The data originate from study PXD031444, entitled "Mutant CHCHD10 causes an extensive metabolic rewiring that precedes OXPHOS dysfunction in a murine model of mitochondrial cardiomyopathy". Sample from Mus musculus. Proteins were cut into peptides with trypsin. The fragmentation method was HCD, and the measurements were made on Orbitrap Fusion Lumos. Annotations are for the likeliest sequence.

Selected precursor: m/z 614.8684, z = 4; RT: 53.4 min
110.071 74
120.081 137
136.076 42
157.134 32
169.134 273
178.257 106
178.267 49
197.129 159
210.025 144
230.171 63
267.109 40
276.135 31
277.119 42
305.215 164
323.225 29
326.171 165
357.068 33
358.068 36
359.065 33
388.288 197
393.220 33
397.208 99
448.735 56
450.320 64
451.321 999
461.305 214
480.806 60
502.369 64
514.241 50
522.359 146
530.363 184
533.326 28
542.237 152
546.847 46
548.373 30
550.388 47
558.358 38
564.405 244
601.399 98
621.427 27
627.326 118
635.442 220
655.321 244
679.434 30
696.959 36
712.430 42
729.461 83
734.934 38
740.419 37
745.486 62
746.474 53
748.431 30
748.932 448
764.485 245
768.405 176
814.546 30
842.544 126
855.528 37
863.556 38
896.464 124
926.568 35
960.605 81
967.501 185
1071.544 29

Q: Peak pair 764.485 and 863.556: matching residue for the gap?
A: Spacing 99.071 -> valine (V), residue mass 99.068.

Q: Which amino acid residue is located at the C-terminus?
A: K, lysine.

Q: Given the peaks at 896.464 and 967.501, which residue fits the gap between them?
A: The interval measures 71.037 and matches alanine (A), residue mass 71.037.

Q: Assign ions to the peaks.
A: 451.32 [y1] | 564.41 [y2] | 635.44 [y3] | 764.49 [y4] | 863.56 [y5] | 960.61 [y6] | 480.81 [y6 2+] | 696.96 [y7 2+] | 745.49 [y8 2+] | 276.14 [b2] | 542.24 [b4] | 655.32 [b5] | 768.41 [b6] | 896.46 [b7] | 448.74 [b7 2+] | 967.50 [b8] | 748.93 [b10 2+] | 746.47 [y4-H2O] | 740.42 [b10-NH3 2+] | 514.24 [a4] | 627.33 [a5] | 169.13 [internal-PV-CO] | 197.13 [internal-PV] | 267.11 [internal-EH] | 326.17 [internal-PVE] | 397.21 [internal-PVEA] | 502.37 [internal-PK[TMTpro]-CO] | 530.36 [internal-PK[TMTpro]] | 601.40 [internal-APK[TMTpro]] | 729.46 [internal-QAPK[TMTpro]] | 855.53 [internal-PK[TMTpro]PVE] | 926.57 [internal-PK[TMTpro]PVEA] | 110.07 [imm. H] | 120.08 [imm. F] | 305.22 [intact tag]

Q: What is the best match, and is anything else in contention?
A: FQEHIIQAPK[TMTpro]PVEAIK[TMTpro] (99%)

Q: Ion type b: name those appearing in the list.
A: b2, b4, b5, b6, b7, b8 and b10.

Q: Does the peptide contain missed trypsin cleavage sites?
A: None.